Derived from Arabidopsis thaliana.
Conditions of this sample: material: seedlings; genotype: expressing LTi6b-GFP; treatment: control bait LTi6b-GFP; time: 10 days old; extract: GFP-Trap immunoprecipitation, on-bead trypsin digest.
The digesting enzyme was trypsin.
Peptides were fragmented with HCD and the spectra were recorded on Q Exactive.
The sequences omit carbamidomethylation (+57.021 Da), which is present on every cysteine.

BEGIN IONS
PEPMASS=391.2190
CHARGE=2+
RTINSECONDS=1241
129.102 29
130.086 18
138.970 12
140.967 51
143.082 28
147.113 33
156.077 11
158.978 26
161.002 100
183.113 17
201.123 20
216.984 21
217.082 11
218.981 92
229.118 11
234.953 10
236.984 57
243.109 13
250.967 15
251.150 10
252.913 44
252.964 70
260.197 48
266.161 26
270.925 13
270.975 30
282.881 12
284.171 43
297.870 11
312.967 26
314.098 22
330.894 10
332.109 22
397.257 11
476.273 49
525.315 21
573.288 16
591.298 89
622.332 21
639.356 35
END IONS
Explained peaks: y1-H2O = 129.102, y1-NH3 = 130.086, b1 = 143.082, y1 = 147.113, y2-H2O = 266.161, y2 = 284.171, y3 = 397.257, y5 = 525.315, y6-NH3 = 622.332, y6 = 639.356
Peptide candidates:
1) (+43.01)-VNGAIHK (90%)
Mods: carbamylation on the N-terminus
Formula: C33H56N12O10
Calculated mass: 780.4242 Da
Cleavages seen: 5 of 6
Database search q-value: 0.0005
Neutral mass: 780.423 Da
Residues the ladder does not order: G3-A4